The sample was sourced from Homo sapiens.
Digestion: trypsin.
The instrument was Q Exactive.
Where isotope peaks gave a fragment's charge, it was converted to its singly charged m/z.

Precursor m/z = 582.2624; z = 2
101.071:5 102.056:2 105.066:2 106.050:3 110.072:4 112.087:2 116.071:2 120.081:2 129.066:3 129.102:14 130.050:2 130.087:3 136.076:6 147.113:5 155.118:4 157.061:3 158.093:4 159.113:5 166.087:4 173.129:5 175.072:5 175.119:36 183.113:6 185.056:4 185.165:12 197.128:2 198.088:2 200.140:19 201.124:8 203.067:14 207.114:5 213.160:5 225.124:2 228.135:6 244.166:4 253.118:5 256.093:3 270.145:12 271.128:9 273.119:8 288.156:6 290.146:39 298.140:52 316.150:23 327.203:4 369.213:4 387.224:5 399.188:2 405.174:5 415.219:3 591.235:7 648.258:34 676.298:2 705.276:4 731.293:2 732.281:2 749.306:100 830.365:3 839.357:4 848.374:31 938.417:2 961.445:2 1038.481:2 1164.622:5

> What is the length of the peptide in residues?
It has 11 residues.

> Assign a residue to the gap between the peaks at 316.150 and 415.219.
They sit 99.069 apart, and that matches valine (V) (residue mass 99.068).

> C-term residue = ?
It is arginine (R).

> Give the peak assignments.
y1 +R (175.12) | y2 +D (290.15) | y3 +D (405.17) | y5 +GE (591.24) | y6 +G (648.26) | y7 +T (749.31) | y8 +V (848.37) | b2 +N(+0.98)S (203.07) | b3 +L (316.15) | b4 +V (415.22) | y1-NH3 (158.09) | y2-NH3 (273.12) | y7-H2O (731.29) | y7-NH3 (732.28) | y8-H2O (830.37) | b2-H2O (185.06) | b3-H2O (298.14) | a2 (175.07) | a3 (288.16) | a4 (387.22) | internal SL-CO (173.13) | internal SL-H2O (183.11) | internal LV-CO (185.17) | internal SL (201.12) | internal LV (213.16) | immonium E (102.06) | immonium R-NH3 (112.09)

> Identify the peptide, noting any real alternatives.
N(+0.98)SLVTGGEDDR
ID confidence: 98%
Other possibilities: none